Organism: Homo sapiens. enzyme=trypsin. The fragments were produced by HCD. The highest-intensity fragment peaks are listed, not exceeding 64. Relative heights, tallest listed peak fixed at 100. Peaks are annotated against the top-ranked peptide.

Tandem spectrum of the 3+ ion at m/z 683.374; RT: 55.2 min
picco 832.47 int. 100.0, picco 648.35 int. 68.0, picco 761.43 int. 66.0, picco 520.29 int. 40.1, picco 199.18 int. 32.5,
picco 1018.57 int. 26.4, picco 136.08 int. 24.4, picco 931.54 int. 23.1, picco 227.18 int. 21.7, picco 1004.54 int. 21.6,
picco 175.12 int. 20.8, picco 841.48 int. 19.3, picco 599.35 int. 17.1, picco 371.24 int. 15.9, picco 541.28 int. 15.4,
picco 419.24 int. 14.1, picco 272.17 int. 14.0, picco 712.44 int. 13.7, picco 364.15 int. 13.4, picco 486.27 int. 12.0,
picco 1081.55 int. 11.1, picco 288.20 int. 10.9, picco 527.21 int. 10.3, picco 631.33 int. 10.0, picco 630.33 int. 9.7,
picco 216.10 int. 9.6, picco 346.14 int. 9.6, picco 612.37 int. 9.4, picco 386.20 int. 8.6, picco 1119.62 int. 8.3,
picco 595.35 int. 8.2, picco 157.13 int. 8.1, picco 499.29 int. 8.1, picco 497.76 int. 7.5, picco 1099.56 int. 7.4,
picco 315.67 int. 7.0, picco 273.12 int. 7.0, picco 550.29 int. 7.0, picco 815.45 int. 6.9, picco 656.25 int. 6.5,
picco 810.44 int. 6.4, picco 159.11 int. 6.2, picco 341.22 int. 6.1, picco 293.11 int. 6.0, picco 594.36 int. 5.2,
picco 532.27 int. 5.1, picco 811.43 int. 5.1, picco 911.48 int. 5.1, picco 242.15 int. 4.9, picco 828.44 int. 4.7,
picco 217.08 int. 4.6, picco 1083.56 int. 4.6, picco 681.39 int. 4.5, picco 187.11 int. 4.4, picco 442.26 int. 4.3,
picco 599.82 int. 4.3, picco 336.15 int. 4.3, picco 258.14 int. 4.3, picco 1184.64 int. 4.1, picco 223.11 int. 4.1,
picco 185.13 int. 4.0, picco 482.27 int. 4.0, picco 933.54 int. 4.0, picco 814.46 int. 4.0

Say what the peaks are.
m/z 157.13: int(AI-CO)
m/z 159.11: int(SV-CO)
m/z 175.12: y1
m/z 185.13: int(AI)
m/z 187.11: int(SV)
m/z 199.18: a2
m/z 216.10: int(NT)
m/z 217.08: int(SE)
m/z 227.18: b2
m/z 242.15: int(IQ)
m/z 258.14: int(GLS)
m/z 273.12: int(NTG)
m/z 288.20: y2
m/z 315.67: y5-H2O 2+
m/z 341.22: b3
m/z 386.20: int(LNTG)
m/z 419.24: y3
m/z 442.26: b4
m/z 482.27: b5-NH3
m/z 499.29: b5
m/z 520.29: y4
m/z 594.36: b6-H2O
m/z 595.35: b6-NH3
m/z 612.37: b6
m/z 630.33: y5-H2O
m/z 631.33: y5-NH3
m/z 648.35: y5
m/z 681.39: b7-H2O
m/z 761.43: y6
m/z 810.44: b8-H2O
m/z 811.43: b8-NH3
m/z 814.46: y7-H2O
m/z 828.44: b8
m/z 832.47: y7
m/z 931.54: y8
m/z 1018.57: y9
m/z 1099.56: b11-H2O
m/z 1119.62: y10

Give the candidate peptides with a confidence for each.
* ILNTGLSETTSVAIQTMLR, probability 99%

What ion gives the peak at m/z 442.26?
Identity of m/z 442.26: b4 - the first 4 residues (ILNT), charge 1+.

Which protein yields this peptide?
E3 ubiquitin-protein ligase RLIM (RLIM, Q9NVW2), residues 389 to 407.